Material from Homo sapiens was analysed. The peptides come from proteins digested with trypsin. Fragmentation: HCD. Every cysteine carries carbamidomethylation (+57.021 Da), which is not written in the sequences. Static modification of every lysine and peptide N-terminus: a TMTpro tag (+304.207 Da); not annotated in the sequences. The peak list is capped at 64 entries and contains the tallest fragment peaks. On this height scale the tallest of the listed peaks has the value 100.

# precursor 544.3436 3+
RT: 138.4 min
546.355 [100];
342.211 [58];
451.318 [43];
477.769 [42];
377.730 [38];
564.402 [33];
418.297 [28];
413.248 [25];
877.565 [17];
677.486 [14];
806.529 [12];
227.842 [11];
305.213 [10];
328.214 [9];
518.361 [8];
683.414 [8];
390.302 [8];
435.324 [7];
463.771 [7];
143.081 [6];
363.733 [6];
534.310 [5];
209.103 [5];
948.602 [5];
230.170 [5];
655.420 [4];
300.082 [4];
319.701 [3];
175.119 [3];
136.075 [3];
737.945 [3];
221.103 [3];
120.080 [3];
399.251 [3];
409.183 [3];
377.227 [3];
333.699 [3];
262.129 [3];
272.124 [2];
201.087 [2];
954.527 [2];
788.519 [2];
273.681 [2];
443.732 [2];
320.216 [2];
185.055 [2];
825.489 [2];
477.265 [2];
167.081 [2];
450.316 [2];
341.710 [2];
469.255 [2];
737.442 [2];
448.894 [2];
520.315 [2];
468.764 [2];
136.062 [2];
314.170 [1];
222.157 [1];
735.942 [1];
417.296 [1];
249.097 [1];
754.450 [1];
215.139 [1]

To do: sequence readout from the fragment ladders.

At charge 3+, a precursor m/z of 544.3436 gives a neutral mass of 1630.009 Da.

y ladder as read from the C-terminus, with water plus a proton (19.018) as the base:
y1 451.318: +432.300 = K(+304.21)
y2 564.402: +113.084 = L/I
y3 677.486: +113.084 = L/I
y4 806.529: +129.043 = E
y5 877.565: +71.036 = A
y6 948.602: +71.037 = A
Taking the last y ion from MH+ leaves 682.41 = a gap (residues unknown)

b series, N-terminal residue first, counted from a proton (1.007):
b1 418.297: +417.290 = L/I with the terminal +304.21
b2 546.355: +128.058 = Q
b3 683.414: +137.059 = H
b4 754.450: +71.036 = A
b5 825.489: +71.039 = A
b6 954.527: +129.038 = E
Last b -> MH+ - H2O (whole peptide): 658.48 = a gap (residues unknown)

The spectrum matches LQHAAELIK, whose calculated mass is 1630.006 Da. Note that the steps do not separate L from I.

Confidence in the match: 0.99
Peaks accounted for:
143.081: int(AA)
201.087: int(AE)
209.103: int(HA)
272.124: int(AAE)
305.213: tag ion
314.170: int(AEL)
333.699: b(3)-NH3++
342.211: b(3)++
377.730: b(4)++
390.302: a(1)
409.183: int(HAAE)
413.248: b(5)++
418.297: b(1)
451.318: y(1)
468.764: b(6)-H2O++
469.255: b(6)-NH3++
477.769: b(6)++
518.361: a(2)
534.310: b(7)++
546.355: b(2)
564.402: y(2)
655.420: a(3)
677.486: y(3)
683.414: b(3)
754.450: b(4)
788.519: y(4)-H2O
806.529: y(4)
825.489: b(5)
877.565: y(5)
948.602: y(6)
954.527: b(6)